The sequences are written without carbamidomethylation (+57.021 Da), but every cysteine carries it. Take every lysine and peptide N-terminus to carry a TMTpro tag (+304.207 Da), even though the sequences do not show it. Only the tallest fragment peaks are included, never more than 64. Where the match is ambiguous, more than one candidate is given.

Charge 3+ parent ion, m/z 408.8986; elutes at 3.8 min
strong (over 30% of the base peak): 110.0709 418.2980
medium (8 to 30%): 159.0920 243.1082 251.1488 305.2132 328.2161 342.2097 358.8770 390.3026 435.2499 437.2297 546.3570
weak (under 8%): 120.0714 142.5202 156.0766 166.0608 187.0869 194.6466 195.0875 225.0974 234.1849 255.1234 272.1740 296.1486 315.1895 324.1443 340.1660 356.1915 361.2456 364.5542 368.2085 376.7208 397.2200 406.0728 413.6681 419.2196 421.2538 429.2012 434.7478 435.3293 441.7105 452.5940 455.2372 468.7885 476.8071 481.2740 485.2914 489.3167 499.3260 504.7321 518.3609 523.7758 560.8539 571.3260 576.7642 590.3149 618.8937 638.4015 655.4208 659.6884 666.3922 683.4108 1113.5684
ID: LQHWIHS 90%
Bond coverage: 5 of 6 | Organism: Homo sapiens | Specificity: one end was not made by the enzyme | Residues whose order the peaks leave open: H6-S7
Ion assignments: 110.0709: imm(H), 159.0920: imm(W), 225.0974: y2-H2O, 243.1082: y2, 251.1488: int(IH), 296.1486: int(HW-CO), 305.2132: whole tag, 324.1443: int(HW), 340.1660: y5(2+), 342.2097: b3(2+), 356.1915: y3, 390.3026: a1, 418.2980: b1, 435.2499: b4(2+), 437.2297: int(HWI), 518.3609: a2, 546.3570: b2, 655.4208: a3, 666.3922: b3-NH3, 683.4108: b3

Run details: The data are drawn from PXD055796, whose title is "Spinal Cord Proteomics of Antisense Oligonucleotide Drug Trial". The specimen is from Homo sapiens. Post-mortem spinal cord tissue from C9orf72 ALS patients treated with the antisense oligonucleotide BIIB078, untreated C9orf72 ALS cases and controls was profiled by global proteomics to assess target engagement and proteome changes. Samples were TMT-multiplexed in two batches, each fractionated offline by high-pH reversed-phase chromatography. Protein digestion was performed with trypsin. Fragment spectra were generated by HCD and measured on Orbitrap Astral.